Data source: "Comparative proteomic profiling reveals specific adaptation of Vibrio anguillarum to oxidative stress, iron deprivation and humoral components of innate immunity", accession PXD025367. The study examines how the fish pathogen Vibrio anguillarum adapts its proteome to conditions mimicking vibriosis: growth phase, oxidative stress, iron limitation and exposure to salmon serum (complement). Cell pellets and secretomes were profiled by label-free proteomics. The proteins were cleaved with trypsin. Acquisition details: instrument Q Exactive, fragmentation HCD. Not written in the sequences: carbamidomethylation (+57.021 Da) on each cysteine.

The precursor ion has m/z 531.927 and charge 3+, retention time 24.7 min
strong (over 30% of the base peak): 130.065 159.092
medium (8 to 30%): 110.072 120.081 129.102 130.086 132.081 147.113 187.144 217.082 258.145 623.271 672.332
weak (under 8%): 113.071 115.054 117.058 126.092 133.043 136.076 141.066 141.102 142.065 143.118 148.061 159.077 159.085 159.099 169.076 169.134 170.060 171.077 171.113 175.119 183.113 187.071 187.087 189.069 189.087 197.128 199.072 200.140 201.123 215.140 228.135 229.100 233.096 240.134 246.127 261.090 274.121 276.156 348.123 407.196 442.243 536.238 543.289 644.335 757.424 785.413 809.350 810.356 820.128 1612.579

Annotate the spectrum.
129.10 = y1-H2O, 130.09 = y1-NH3, 147.11 = y1, 159.09 = immonium W, 187.14 = a2, 189.09 = internal SE-CO, 197.13 = b2-H2O, 199.07 = internal SE-H2O, 215.14 = b2, 217.08 = internal SE, 233.10 = internal EM-CO, 258.15 = y2-H2O, 261.09 = internal EM, 274.12 = internal WS, 276.16 = y2, 348.12 = internal SEM, 407.20 = y3, 442.24 = internal LRGD, 536.24 = y4, 543.29 = b5, 623.27 = y5, 644.34 = a6, 672.33 = b6, 757.42 = a7, 785.41 = b7, 809.35 = y6

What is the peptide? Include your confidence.
1) TLRGDELWSEMEK, 0.99